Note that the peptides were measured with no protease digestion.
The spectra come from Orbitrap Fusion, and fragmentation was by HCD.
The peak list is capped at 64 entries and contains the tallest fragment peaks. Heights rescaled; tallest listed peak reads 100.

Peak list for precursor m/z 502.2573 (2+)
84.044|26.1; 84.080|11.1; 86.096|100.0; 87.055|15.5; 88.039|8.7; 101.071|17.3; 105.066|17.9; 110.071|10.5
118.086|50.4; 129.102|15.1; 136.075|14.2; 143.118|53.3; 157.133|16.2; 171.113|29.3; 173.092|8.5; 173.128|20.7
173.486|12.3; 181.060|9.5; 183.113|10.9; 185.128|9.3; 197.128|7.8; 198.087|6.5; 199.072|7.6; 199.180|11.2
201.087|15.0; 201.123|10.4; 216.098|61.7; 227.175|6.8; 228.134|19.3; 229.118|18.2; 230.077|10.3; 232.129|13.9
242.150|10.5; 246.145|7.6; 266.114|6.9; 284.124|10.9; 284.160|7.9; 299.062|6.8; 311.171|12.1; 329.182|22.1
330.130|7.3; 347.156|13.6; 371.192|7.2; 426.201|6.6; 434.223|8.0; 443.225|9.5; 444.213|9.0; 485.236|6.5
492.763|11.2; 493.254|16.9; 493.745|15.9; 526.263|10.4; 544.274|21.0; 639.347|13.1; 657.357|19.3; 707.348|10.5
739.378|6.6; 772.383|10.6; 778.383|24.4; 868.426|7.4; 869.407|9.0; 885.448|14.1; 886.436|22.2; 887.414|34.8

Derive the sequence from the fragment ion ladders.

In neutral form, the 2+ precursor at m/z 502.2573 has a mass of 1002.500 Da.

y ions read from the C-terminal end; the starting point is water plus a proton (19.018):
y1 118.086: +99.068 = V
y2 232.129: +114.043 = N
y3 347.156: +115.027 = D
Delta (MH+ - last y): 656.35 = unidentified residues

b series, read from the N-terminus, starting from a proton (1.007):
b2 185.128: +184.121 = a gap that fits A + L/I (order open)
b3 242.150: +57.022 = G
b4 329.182: +87.032 = S
b5 443.225: +114.043 = N
b7 657.357: +214.132 = a gap that fits L/I + T (order open)
b8 772.383: +115.026 = D
Step from the final b ion to the whole peptide (MH+ - H2O): 213.11 = a gap that fits G + R, or N + V (order open)

That gives (184.121 Da)GSN(214.132 Da)DNV; these steps do not settle the rest.

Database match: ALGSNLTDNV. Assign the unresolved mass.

- AL: calculated 184.121, observed 184.121
- LT: calculated 214.132, observed 214.132
Its calculated mass is 1002.498 Da, and the precursor gives 1002.500.

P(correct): 95%
Peak assignments: 118.086 y1; 232.129 y2; 347.156 y3; 185.128 b2; 242.150 b3; 329.182 b4; 443.225 b5; 657.357 b7; 772.383 b8; 330.130 y3-NH3; 311.171 b4-H2O; 426.201 b5-NH3; 639.347 b7-H2O; 869.407 b9-NH3; 157.133 a2; 493.254 parent-H2O²⁺; 493.745 parent-NH3²⁺; 86.096 imm L/I; 87.055 imm N; 88.039 imm D